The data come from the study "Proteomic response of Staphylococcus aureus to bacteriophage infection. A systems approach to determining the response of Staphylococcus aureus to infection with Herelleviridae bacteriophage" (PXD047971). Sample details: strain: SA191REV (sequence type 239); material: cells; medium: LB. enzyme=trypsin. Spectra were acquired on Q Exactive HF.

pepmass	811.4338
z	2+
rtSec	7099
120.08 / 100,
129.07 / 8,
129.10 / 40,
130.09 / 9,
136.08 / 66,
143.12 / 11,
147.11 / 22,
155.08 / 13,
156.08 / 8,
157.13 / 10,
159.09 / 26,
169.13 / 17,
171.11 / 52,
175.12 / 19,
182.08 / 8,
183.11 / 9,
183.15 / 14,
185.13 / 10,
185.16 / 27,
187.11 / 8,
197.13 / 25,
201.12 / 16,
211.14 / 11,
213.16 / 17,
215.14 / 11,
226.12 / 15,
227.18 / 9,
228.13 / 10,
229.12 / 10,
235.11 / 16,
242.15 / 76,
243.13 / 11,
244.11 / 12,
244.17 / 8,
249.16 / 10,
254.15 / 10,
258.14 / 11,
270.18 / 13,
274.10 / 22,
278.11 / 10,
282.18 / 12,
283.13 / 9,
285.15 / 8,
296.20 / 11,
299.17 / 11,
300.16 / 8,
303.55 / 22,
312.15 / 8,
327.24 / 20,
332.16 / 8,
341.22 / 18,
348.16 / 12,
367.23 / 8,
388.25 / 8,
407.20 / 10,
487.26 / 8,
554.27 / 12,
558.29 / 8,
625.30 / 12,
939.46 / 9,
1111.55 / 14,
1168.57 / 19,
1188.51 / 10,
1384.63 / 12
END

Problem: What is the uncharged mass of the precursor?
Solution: The calculation (m/z − 1.00728) × 2 returns 1620.853 Da.

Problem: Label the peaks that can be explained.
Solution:
ion	m/z
y1 +K	147.11
y3 +ME	407.20
y4 +F	554.27
y5 +A	625.30
y9	1111.55
y10 +G	1168.57
b2 +IG	171.11
b3 +A	242.15
y1-H2O	129.10
y1-NH3	130.09
y2-H2O	258.14
a2	143.12
internal VGP	254.15
internal IVG	270.18
internal GAIV	341.22
internal FEA	348.16
internal IVGP	367.23
internal PLFE	487.26
internal PLFEA	558.29
imm F	120.08

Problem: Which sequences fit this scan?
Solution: IGAIVGPLFEAFMEK
Chance of being right: 98%
Other candidates: n/a

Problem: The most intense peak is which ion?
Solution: mz=120.08; ion=imm F; description=the immonium ion of phenylalanine

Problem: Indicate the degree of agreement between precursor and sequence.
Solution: That is an error of -3.4 ppm, since the calculated m/z is 811.4366.

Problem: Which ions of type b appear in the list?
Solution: b2 and b3.